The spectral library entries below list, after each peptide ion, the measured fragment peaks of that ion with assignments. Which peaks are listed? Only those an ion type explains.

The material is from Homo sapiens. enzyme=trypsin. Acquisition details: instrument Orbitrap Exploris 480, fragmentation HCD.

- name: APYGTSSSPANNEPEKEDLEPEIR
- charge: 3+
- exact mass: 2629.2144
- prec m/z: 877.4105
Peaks
(136.077, 60) [Y immonium] (141.103, 67) [a_2+] (169.098, 79) [b_2+] (175.120, 18) [y_1+] (233.129, 45) [int. PY-CO] (261.126, 33) [int. PY]
(288.205, 63) [y_2+] (318.149, 16) [int. PYG] (332.163, 19) [b_3+] (389.183, 18) [b_4+] (514.301, 95) [y_4+] (526.230, 22) [int. PANNE]
(643.341, 33) [y_5+] (677.844, 70) [y_11++] (756.423, 40) [y_6+] (853.738, 37) [y_23+++] (871.456, 43) [y_7+] (931.958, 31) [y_16-NH3++]
(940.462, 70) [y_16++] (983.966, 19) [y_17++] (1000.503, 46) [y_8+] (1027.491, 54) [y_18++] (1071.006, 49) [y_19++] (1150.041, 77) [y_21++]
(1223.046, 21) [y_22-NH3++] (1231.580, 51) [y_22++] (1354.698, 100) [y_11+]
Match confidence: 99%